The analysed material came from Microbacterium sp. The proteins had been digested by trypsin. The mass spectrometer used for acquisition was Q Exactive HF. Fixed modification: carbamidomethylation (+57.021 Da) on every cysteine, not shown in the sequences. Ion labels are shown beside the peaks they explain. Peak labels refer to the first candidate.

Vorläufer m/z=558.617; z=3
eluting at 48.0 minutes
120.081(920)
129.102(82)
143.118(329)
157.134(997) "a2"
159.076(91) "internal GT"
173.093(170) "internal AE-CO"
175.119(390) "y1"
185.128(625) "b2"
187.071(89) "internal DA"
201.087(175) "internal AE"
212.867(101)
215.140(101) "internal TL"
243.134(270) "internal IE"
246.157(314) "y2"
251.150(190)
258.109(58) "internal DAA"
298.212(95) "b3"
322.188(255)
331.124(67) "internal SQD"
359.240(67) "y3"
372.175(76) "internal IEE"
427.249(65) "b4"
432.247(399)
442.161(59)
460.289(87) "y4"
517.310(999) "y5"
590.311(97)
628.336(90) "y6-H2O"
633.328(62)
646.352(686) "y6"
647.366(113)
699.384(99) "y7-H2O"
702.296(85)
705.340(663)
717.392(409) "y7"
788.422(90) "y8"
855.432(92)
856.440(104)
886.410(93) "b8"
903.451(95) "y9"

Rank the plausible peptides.
AIIEESQDAAEGTLAR
Chance of being right: 99%